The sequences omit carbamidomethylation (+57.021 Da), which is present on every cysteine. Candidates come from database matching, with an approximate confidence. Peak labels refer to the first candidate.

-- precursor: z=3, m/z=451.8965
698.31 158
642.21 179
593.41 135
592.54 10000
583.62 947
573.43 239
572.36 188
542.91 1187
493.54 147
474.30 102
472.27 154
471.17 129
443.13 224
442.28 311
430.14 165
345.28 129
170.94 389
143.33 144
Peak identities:
542.91	y10^2
592.54	y11^2 +V
170.94	b2 +AV
442.28	y4-18
583.62	y11-18^2
Interpretation: AVVVHADSDDLGR
ID confidence: fairly high, 90%
Modified residues: none; Monoisotopic mass: 1352.6684 Da; Mass error: -0.6 ppm; Matched intensity: 86%; Backbone bonds with an ion: 2 of 12; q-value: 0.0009; Neutral mass: 1352.668 Da

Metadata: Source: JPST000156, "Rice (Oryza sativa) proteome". Material from Oryza sativa was analysed. Conditions of this sample: material: undifferentiated cultured cells; extract: tryptic digest; fraction: SCX fraction 2. The digest was prepared with trypsin. The measurements were made on LTQ Orbitrap. Fragment masses are of low resolution, good to about 0.5 m/z.